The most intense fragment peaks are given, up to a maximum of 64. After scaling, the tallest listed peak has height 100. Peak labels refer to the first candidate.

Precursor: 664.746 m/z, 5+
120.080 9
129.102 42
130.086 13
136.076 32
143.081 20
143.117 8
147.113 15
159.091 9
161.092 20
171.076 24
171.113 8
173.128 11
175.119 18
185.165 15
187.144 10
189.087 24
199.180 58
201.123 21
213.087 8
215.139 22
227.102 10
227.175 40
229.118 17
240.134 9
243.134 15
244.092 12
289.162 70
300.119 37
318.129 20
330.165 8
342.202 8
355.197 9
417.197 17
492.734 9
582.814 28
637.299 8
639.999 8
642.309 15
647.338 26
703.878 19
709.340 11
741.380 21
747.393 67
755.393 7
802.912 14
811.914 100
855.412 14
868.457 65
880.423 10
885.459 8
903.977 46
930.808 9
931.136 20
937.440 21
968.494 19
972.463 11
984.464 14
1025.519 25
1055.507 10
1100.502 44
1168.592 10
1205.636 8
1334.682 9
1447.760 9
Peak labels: int AV-28 = 143.117, a2 = 161.092, b2-18 = 171.076, int AV = 171.113, int SL-28 = 173.128, y1 = 175.119, b2 = 189.087, int SL = 201.123, int LE-28 = 215.139, int PE = 227.102, int EV = 229.118, int LE = 243.134, int NE = 244.092, y2 = 289.162, b3-18 = 300.119, b3 = 318.129, int TEV = 330.165, int EVL = 342.202, int PEK = 355.197, b4 = 417.197, y10^2 = 582.814, int PEKTDA = 642.309, y11^2 = 647.338, y12^2 = 703.878, y6 = 709.340, y13^2 = 747.393, y14-18^2 = 802.912, y14^2 = 811.914, y15^2 = 868.457, y16^2 = 903.977, y25^3 = 930.808, y25^3+i = 931.136, y17^2 = 968.494, y18^2 = 1025.519
Sequence: STEVLPEKTDAVNEALESLESVLRHPADNR [near certain]
Mods: none
Theoretical neutral mass: 3318.6692 Da
Intensity explained: 63%
Bonds covered: 16 of 29
Protein: Utrophin (UTRN, P46939)
Residues: 1258-1287
Species: Homo sapiens
Neutral mass: 3318.694 Da

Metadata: The sample was sourced from Homo sapiens. Recorded for this sample: clinical group: histologically normal; time: fetal; material: heart; extract: basic reversed-phase peptide fractionation; method: basic reversed-phase fractionation, LTQ Orbitrap Elite; fraction: 14. enzyme=trypsin. Fragmentation used: HCD.